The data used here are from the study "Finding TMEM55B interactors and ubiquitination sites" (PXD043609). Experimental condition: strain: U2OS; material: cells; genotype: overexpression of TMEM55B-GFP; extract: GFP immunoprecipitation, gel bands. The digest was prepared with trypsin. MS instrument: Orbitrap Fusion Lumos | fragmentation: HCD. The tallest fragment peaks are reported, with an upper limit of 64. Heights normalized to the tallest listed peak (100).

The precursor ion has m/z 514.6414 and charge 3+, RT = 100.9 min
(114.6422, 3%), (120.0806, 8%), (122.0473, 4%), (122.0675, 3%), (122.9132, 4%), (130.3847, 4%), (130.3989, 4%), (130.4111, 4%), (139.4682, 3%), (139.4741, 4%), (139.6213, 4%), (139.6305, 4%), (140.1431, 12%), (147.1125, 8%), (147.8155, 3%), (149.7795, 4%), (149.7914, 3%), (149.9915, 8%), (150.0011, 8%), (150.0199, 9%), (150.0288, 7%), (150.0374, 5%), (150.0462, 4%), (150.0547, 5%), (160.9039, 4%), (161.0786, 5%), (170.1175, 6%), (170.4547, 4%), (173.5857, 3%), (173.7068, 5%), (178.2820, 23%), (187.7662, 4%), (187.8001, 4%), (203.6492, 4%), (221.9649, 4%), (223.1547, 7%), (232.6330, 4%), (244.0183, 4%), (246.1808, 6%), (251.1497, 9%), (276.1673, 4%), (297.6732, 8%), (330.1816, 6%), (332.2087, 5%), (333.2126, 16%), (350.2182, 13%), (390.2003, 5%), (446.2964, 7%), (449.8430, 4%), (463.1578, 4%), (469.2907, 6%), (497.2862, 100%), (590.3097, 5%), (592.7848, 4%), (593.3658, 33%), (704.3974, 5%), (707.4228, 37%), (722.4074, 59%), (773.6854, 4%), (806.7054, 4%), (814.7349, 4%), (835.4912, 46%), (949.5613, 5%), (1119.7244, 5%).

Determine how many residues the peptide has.
It contains 13 residues.

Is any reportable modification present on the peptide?
Negative.

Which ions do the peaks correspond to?
  147.1125 y1
  246.1808 y2
  333.2126 y3
  446.2964 y4
  593.3658 y5
  722.4074 y6
  835.4912 y7
  251.1497 b2
  350.2182 b3
  497.2862 b4
  297.6732 b5 2+
  707.4228 b6
  704.3974 y6-H2O
  332.2087 b3-H2O
  223.1547 a2
  469.2907 a4
  390.2003 internal-LEF
  120.0806 imm. F

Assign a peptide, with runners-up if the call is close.
1) HLVFPLLEFLSVK - 99%